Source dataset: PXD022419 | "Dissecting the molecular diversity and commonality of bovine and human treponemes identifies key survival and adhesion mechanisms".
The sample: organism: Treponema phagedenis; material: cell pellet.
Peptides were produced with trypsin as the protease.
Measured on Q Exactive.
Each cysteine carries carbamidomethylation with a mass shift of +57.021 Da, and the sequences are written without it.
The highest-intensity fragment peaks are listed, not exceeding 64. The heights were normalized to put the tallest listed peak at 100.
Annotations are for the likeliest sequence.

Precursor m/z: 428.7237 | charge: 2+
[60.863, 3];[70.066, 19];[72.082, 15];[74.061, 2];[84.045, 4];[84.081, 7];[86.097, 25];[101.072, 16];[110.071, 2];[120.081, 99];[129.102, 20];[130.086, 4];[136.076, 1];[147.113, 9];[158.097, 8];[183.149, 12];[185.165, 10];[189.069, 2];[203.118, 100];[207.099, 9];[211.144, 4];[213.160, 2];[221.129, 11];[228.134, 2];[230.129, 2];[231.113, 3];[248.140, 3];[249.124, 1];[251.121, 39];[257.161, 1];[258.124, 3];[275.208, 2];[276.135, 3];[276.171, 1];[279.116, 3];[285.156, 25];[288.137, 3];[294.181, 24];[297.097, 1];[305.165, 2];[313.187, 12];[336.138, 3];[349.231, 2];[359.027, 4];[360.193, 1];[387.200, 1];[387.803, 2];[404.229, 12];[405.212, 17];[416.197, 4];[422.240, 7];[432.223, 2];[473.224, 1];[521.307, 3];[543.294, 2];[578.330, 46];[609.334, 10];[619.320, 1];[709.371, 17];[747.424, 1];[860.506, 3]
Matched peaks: 72.082 [imm. V], 84.045 [imm. Q-NH3], 84.081 [imm. K-NH3], 101.072 [imm. Q], 120.081 [imm. F], 129.102 [y1-H2O], 130.086 [y1-NH3], 147.113 [y1], 189.069 [int. MG], 228.134 [int. VQ], 248.140 [int. QF-CO], 251.121 [a2], 276.135 [int. QF], 276.171 [y2-H2O], 279.116 [b2], 285.156 [int. GVQ], 288.137 [int. MGV], 294.181 [y2], 336.138 [b3], 404.229 [y3-H2O], 405.212 [y3-NH3], 416.197 [int. MGVQ], 422.240 [y3], 432.223 [int. GVQF], 521.307 [y4], 578.330 [y5], 709.371 [y6]
Top hit: FMGVQFK - 0.99
Monoisotopic mass: 855.4313 Da
Explained intensity: 60%
Bond coverage: 6 of 6
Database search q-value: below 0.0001